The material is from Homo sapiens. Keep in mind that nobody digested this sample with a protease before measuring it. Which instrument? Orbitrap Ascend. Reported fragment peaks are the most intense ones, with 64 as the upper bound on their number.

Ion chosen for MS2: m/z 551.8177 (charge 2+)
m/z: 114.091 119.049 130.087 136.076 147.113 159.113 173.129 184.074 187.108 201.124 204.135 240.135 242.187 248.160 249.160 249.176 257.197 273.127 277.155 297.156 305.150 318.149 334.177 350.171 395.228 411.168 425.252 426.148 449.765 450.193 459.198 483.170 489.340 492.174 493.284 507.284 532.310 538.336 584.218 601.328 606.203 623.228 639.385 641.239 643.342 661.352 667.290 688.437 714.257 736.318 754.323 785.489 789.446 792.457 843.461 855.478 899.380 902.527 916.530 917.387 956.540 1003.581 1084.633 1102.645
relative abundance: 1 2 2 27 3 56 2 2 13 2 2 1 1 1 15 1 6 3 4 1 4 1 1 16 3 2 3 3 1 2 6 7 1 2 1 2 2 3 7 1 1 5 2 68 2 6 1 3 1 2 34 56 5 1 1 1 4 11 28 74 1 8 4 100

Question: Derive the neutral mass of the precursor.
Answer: 1101.621 Da = 2 × (m/z − 1.00728).

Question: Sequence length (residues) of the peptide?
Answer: Peptide length = 10 residues.

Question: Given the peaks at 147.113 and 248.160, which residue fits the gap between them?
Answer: A difference of 101.047 is observed; it matches threonine (T), residue mass 101.048.

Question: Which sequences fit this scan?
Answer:
1) SVMPAQKITK [99%]

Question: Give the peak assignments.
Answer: 147.113 (y1); 248.160 (y2); 489.340 (y4); 688.437 (y6); 785.489 (y7); 916.530 (y8); 187.108 (b2); 318.149 (b3); 855.478 (b8); 130.087 (y1-NH3); 449.765 (y8-H2O++); 159.113 (a2); 297.156 (int PAQ); 425.252 (int PAQK); 538.336 (int PAQKI); 639.385 (int PAQKIT)